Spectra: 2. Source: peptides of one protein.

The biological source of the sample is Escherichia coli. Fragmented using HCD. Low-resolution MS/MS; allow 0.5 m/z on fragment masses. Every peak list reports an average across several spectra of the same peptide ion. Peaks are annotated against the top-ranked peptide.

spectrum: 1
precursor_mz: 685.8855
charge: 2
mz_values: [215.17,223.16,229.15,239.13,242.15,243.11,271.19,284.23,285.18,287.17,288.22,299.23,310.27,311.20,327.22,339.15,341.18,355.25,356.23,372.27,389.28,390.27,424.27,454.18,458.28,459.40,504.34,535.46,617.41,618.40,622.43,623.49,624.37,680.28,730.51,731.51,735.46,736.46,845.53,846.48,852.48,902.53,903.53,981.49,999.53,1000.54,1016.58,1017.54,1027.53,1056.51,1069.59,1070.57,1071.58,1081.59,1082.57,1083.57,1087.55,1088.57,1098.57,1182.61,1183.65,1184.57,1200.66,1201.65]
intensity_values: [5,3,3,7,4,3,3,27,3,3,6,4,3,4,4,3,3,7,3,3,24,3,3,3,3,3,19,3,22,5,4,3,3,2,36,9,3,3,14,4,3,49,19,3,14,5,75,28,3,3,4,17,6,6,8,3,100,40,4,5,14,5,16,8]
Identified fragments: 288.22 = y2, 389.28 = y3, 504.34 = y4, 617.41 = y5, 730.51 = y6, 845.53 = y7, 902.53 = y8, 1016.58 = y9, 1087.55 = y10, 1200.66 = y11, 284.23 = b3, 355.25 = b4, 1083.57 = b11, 271.19 = y2-NH3, 372.27 = y3-NH3, 999.53 = y9-NH3, 1069.59 = y10-H2O, 1070.57 = y10-NH3, 1182.61 = y11-H2O, 1183.65 = y11-NH3, 624.37 = b7-NH3, 327.22 = a4, 390.27 = y3+i, 618.40 = y5+i, 731.51 = y6+i, 846.48 = y7+i, 903.53 = y8+i, 1000.54 = y9-NH3+i, 1017.54 = y9+i, 1071.58 = y10-NH3+i, 1088.57 = y10+i, 1184.57 = y11-NH3+i, 1201.65 = y11+i
Best candidate: GIIANGDLLDTLR (0.99)

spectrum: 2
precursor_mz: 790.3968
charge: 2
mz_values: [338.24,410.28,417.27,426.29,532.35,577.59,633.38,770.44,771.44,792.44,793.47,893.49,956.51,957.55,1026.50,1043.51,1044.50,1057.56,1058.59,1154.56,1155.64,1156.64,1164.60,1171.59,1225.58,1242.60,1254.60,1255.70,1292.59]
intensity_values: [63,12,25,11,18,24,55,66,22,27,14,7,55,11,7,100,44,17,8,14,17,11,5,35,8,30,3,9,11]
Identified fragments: 417.27 = y3, 532.35 = y4, 633.38 = y5, 770.44 = y6, 956.51 = y7, 1043.51 = y8, 1171.59 = y9, 1242.60 = y10, 338.24 = b3, 1292.59 = b11, 1026.50 = y8-NH3, 1154.56 = y9-NH3, 577.59 = y9-H2O²⁺, 1225.58 = y10-NH3, 792.44 = b7-H2O, 771.44 = y6+i, 793.47 = b7-H2O+i, 957.55 = y7+i, 1044.50 = y8+i
Best candidate: Q[-17.0265]LIAQSWHTDEIR (0.99)

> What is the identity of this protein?
Phosphoenolpyruvate carboxylase (ppc, P00864).

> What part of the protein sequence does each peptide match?
QLIAQSWHTDEIR (180-192), GIIANGDLLDTLR (369-381).

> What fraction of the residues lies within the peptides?
26 of 883 residues (3%).